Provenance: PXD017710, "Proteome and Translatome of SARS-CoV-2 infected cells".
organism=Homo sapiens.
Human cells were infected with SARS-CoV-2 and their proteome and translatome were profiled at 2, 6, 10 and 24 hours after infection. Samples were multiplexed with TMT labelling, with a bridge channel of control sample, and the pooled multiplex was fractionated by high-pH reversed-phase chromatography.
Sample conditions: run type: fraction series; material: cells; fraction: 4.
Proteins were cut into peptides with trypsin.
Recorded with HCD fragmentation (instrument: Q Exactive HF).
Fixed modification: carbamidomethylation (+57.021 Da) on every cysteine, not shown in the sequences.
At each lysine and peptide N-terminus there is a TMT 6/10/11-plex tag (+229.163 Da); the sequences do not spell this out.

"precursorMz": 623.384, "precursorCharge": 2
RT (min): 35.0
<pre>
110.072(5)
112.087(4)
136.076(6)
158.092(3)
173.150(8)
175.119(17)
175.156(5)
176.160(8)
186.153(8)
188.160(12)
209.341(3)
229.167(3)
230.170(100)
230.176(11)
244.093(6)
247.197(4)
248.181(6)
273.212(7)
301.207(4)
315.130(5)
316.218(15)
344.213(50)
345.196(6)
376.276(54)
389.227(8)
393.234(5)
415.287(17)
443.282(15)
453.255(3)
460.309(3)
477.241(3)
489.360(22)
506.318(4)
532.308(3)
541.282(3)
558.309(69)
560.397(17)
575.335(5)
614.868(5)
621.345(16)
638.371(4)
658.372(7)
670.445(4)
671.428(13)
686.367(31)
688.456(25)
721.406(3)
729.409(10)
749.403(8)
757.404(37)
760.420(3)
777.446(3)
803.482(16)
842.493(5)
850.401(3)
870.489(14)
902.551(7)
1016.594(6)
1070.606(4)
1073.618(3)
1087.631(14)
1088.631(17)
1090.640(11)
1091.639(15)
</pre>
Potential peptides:
1. NVDQAIK - 99%
Modified residues: only the fixed ones; Calculated mass: 1244.7494 Da; Species: Homo sapiens; Residues the ladder does not order: none
Fragment assignments: 376.276 is y1, 489.360 is y2, 560.397 is y3, 688.456 is y4, 803.482 is y5, 902.551 is y6, 344.213 is b1, 443.282 is b2, 558.309 is b3, 686.367 is b4, 757.404 is b5, 870.489 is b6, 670.445 is y4-H2O, 671.428 is y4-NH3, 541.282 is b3-NH3, 316.218 is a1, 415.287 is a2, 658.372 is a4, 729.409 is a5, 842.493 is a6, 614.868 is precursor-NH3²⁺, 244.093 is int. DQ, 315.130 is int. DQA, 230.170 is cleaved tag